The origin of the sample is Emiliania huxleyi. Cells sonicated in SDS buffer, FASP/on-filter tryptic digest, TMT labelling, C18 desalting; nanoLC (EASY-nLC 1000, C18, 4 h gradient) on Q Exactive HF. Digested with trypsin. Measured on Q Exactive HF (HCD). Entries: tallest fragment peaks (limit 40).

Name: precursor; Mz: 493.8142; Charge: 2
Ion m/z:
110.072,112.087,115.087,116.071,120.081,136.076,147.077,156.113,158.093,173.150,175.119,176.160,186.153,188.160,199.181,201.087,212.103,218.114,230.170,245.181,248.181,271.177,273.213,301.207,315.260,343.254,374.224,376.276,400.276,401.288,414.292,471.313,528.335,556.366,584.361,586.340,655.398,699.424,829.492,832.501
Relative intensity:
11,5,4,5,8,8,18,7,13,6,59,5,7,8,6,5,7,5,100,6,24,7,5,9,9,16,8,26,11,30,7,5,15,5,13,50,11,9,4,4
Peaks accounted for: 175.119 [y1]; 401.288 [y3]; 343.254 [b1]; 414.292 [b2]; 471.313 [b3]; 586.340 [b4]; 699.424 [b5]; 158.093 [y1-NH3]; 271.177 [y2-NH3]; 315.260 [a1]; 112.087 [imm(R-NH3)]; 230.170 [tag ion]
Best hit: [TMT6plex]-LAGDLLR
Chance of being right: 50%
Not ruled out: [TMT6plex]-IAGDLIR (confidence 50%)
I/L variants: identical fragment masses.